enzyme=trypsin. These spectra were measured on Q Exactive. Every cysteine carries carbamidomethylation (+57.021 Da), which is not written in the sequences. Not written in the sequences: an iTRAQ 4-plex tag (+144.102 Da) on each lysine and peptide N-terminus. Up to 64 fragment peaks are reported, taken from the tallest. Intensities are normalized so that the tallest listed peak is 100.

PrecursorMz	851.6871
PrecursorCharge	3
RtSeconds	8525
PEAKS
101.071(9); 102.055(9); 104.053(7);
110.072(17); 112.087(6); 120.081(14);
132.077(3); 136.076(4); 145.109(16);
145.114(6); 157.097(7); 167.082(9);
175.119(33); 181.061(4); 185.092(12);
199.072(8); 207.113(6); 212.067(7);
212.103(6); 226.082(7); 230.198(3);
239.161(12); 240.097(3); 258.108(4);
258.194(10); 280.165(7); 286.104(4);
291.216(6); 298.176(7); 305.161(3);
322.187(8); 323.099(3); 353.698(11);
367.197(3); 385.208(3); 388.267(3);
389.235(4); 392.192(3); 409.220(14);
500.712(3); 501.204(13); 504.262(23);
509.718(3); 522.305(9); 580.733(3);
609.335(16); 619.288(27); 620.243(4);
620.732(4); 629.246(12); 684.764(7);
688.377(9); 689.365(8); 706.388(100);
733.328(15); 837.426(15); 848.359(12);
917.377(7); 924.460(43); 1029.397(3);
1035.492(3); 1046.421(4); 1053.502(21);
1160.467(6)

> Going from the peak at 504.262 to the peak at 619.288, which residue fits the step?
The residue mass of aspartate (D) is 115.027, which matches the gap of 115.026.

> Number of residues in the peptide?
A total of 20 residues.

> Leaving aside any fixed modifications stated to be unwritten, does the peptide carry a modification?
Yes, the peptide carries phosphorylation on S7.

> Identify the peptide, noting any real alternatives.
LMDDNDS[+79.9663]ENNQESMPSLSFR - 99%

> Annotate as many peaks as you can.
175.119,y1
322.187,y2
409.220,y3
522.305,y4
609.335,y5
706.388,y6
353.698,y6^2
837.426,y7
924.460,y8
1053.502,y9
258.194,b1
389.235,b2
504.262,b3
619.288,b4
733.328,b5
848.359,b6
305.161,y2-NH3
392.192,y3-NH3
688.377,y6-H2O
689.365,y6-NH3
1035.492,y9-H2O
917.377,b7-H3PO4
1046.421,b8-H3PO4
1160.467,b9-H3PO4
230.198,a1
157.097,int. PS-CO
167.082,int. PS-H2O
185.092,int. PS
240.097,int. QE-H2O
258.108,int. QE
280.165,int. PSL-H2O
298.176,int. PSL
385.208,int. PSLS
101.071,imm(Q)
102.055,imm(E)
104.053,imm(M)
112.087,imm(R-NH3)
120.081,imm(F)
145.109,intact tag

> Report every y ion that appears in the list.
y1, y2, y3, y4, y5, y6, y7, y8 and y9.

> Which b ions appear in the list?
b1, b2, b3, b4, b5 and b6.

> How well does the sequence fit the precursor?
With a calculated m/z of 851.6846, the error comes to +3.0 ppm.